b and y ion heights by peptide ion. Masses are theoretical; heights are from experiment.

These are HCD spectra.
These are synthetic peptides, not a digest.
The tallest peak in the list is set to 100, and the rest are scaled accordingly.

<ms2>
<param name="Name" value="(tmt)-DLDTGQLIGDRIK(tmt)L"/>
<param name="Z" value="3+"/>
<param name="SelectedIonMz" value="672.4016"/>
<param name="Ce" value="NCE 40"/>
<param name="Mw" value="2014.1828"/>
<mz_array>345.197 379.776 458.281 465.800 489.360 522.342 573.308 602.444 642.914 671.424 674.356 707.380 721.948 731.377 758.545 779.462 836.004 859.436 972.520 1043.677 1085.604 1257.652</mz_array>
<intensity_array>71 39 22 4 34 7 100 26 4 12 18 9 30 32 5 12 11 71 21 7 5 5</intensity_array>
<ion>"b1" "y4^2" "b2" "y6^2" "y2" "y7^2" "b3" "y3" "y9^2" "y10^2" "b4" "b11^2" "y11^2" "b5" "y4" "y12^2" "y13^2" "b6" "b7" "y7" "b8" "b10"</ion>
</ms2>

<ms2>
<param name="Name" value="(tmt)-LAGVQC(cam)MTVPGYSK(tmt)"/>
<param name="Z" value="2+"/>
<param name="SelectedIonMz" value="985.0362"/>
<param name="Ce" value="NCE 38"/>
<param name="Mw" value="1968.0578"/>
<mz_array>343.254 376.276 414.291 463.308 471.313 570.381 626.371 683.393 698.440 780.445 858.471 879.514 980.561 989.511 1090.559 1189.627 1271.633</mz_array>
<intensity_array>23 27 20 18 24 20 4 8 14 100 12 8 5 10 21 11 4</intensity_array>
<ion>"b1" "y1" "b2" "y2" "b3" "b4" "y3" "y4" "b5" "y5" "b6" "y6" "y7" "b7" "b8" "b9" "y9"</ion>
</ms2>

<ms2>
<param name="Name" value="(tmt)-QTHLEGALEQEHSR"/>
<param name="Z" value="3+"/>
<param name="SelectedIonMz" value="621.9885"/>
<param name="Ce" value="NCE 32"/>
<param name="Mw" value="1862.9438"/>
<mz_array>175.119 262.151 298.671 328.659 355.213 358.229 393.180 399.210 419.735 448.245 449.723 459.276 483.764 485.241 513.752 528.253 540.306 578.273 596.335 604.827 634.815 656.311 668.857 703.345 709.419 733.378 785.354 801.907 838.462 845.423 895.484 898.438 966.521 969.475 1026.496 1079.605 1155.539 1208.647 1268.623</mz_array>
<intensity_array>11 10 97 3 48 5 5 21 73 98 10 18 100 3 7 17 17 6 74 19 10 39 7 2 10 7 61 3 7 4 3 39 9 16 67 3 55 3 9</intensity_array>
<ion>"y1" "y2" "b3^2" "y5^2" "b4^2" "b1" "y6^2" "y3" "b5^2" "b6^2" "y7^2" "b2" "b7^2" "y8^2" "y9^2" "y4" "b8^2" "y10^2" "b3" "b9^2" "y11^2" "y5" "b10^2" "y12^2" "b4" "b11^2" "y6" "b12^2" "b5" "b13^2" "b6" "y7" "b7" "y8" "y9" "b8" "y10" "b9" "y11"</ion>
</ms2>

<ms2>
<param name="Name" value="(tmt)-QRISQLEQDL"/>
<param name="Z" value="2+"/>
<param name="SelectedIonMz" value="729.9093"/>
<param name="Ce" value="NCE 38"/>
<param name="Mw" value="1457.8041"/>
<mz_array>132.102 247.129 358.229 375.187 421.756 478.298 514.330 542.819 606.849 627.414 664.362 714.446 842.505 955.589 1084.631 1212.690 1327.717</mz_array>
<intensity_array>8 9 6 4 21 17 6 61 30 2 100 5 10 6 16 2 2</intensity_array>
<ion>"y1" "y2" "b1" "y3" "b5^2" "b6^2" "b2" "b7^2" "b8^2" "b3" "b9^2" "b4" "b5" "b6" "b7" "b8" "b9"</ion>
</ms2>

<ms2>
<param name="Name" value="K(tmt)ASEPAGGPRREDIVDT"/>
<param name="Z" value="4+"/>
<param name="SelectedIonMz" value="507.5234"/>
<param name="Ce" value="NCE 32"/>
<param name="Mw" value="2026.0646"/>
<mz_array>120.066 235.092 323.192 429.302 461.572 516.334 527.616 598.334 607.810 636.676 643.328 645.377 691.855 756.376 799.892</mz_array>
<intensity_array>10 5 4 32 29 11 7 5 5 9 14 19 100 4 4</intensity_array>
<ion>"y1" "y2" "b4^2" "b2" "y13^3" "b3" "b13^3" "b15^3" "y11^2" "b16^3" "y12^2" "b4" "y13^2" "y14^2" "y15^2"</ion>
</ms2>

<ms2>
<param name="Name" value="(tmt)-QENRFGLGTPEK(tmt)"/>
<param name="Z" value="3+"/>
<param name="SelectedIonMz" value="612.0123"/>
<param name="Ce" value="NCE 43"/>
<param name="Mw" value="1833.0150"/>
<mz_array>120.081 301.689 358.229 376.276 379.211 481.256 487.271 505.318 537.798 566.309 601.314 602.371 616.833 674.383 703.419 729.881 738.904 757.415 760.440 873.524 930.546 1077.614 1232.658 1476.801</mz_array>
<intensity_array>42 26 47 86 19 7 39 42 4 11 18 100 7 11 10 7 15 3 17 4 7 5 3 3</intensity_array>
<ion>"F immonium" "y3^2" "b1" "y1" "b4^2" "b6^2" "b2" "y2" "b7^2" "b8^2" "b3" "y3" "b9^2" "y10^2" "y4" "b11^2" "y11^2" "b4" "y5" "y6" "y7" "y8" "b9" "y11"</ion>
</ms2>

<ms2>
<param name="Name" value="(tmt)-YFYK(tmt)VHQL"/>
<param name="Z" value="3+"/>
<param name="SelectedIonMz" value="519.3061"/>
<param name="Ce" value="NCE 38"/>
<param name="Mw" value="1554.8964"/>
<mz_array>132.102 260.160 393.234 397.219 530.815 540.302 580.349 648.879 703.365 1060.623</mz_array>
<intensity_array>4 5 8 6 100 13 93 28 4 1</intensity_array>
<ion>"y1" "y2" "b1" "y3" "b4^2" "b2" "b5^2" "b6^2" "b3" "b4"</ion>
</ms2>

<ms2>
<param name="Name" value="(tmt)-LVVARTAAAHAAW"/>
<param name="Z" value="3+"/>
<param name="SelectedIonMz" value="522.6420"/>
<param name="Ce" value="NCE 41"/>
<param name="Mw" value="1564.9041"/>
<mz_array>205.097 276.134 343.254 384.768 442.323 470.811 506.329 541.848 610.377 645.896 1082.688</mz_array>
<intensity_array>13 5 3 2 3 3 26 100 9 2 1</intensity_array>
<ion>"y1" "y2" "b1" "b5^2" "b2" "b7^2" "b8^2" "b9^2" "b10^2" "b11^2" "b9"</ion>
</ms2>

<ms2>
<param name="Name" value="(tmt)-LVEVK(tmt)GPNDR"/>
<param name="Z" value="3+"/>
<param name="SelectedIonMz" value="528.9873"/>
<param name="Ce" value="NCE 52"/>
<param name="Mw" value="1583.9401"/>
<mz_array>175.119 290.146 343.254 404.189 442.323 501.242 507.798 514.349 542.860 558.263 571.365 621.854 670.434 915.521</mz_array>
<intensity_array>100 7 55 2 27 7 1 6 3 12 36 1 6 1</intensity_array>
<ion>"y1" "y2" "b1" "y3" "b2" "y4" "y7^2" "b5^2" "b6^2" "y5" "b3" "y9^2" "b4" "y6"</ion>
</ms2>

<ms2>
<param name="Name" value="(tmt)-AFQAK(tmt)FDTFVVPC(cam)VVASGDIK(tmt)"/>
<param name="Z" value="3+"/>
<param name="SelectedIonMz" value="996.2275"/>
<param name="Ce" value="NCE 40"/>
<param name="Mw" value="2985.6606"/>
<mz_array>301.207 376.276 448.276 489.360 502.818 576.334 604.387 633.866 647.371 661.408 684.390 748.440 757.924 807.458 819.477 856.992 918.546 1004.629 1017.614 1151.698 1177.645 1266.725 1274.698 1367.772 1373.766 1514.841 1613.909 1712.978</mz_array>
<intensity_array>18 43 11 63 11 19 9 100 10 20 57 35 75 41 38 12 23 8 8 3 5 13 29 6 3 7 5 1</intensity_array>
<ion>"b1" "y1" "b2" "y2" "b5^2" "b3" "y3" "b7^2" "b4" "y4" "b8^2" "y5" "b9^2" "b10^2" "y6" "b11^2" "y7" "b5" "y8" "b6" "y9" "b7" "y10" "b8" "y11" "b9" "b10" "b11"</ion>
</ms2>

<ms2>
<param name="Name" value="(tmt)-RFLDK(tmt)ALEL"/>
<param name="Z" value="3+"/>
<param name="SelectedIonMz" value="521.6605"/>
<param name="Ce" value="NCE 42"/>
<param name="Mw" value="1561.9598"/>
<mz_array>132.102 193.639 261.145 267.173 323.716 381.229 386.271 515.821 533.340 559.858 595.377 651.919 716.440 761.451 802.524 917.551 1030.635 1177.703</mz_array>
<intensity_array>20 15 4 6 4 100 8 1 3 27 24 9 4 25 8 4 1 1</intensity_array>
<ion>"y1" "b1^2" "y2" "b2^2" "b3^2" "b4^2" "b1" "y7^2" "b2" "b5^2" "b6^2" "b7^2" "b8^2" "b4" "y5" "y6" "y7" "y8"</ion>
</ms2>